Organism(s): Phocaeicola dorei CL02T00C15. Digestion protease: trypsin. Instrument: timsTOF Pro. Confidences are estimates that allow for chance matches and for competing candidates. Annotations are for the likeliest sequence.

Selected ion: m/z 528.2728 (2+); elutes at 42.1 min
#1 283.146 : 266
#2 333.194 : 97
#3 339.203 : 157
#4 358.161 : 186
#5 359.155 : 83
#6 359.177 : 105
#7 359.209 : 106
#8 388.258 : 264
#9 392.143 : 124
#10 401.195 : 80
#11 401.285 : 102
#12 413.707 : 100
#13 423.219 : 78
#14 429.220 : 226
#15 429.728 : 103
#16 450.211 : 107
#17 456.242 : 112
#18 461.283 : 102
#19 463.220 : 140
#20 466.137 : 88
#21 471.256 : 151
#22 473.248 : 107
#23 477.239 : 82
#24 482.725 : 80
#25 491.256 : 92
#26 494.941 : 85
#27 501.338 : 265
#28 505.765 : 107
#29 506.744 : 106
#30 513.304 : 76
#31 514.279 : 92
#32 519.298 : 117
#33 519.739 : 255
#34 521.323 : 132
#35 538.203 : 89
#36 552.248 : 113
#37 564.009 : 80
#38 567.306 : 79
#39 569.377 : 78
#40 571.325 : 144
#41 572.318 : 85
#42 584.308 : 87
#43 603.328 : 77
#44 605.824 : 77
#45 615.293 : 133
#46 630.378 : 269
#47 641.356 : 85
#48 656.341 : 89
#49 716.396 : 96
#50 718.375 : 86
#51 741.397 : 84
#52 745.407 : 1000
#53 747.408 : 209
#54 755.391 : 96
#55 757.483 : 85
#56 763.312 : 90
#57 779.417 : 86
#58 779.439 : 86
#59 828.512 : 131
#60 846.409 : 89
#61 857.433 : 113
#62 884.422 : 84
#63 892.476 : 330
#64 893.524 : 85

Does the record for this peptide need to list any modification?
None to report.

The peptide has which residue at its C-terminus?
The residue is lysine (K).

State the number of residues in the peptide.
Number of residues: 9.

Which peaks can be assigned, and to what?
{"a2": 283.146, "DEI internal": 358.161, "y4": 388.258, "FDE internal": 392.143, "y5": 501.338, "y6": 630.378, "y7": 745.407, "y8": 892.476}

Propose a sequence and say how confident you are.
YFDEILAGK, secure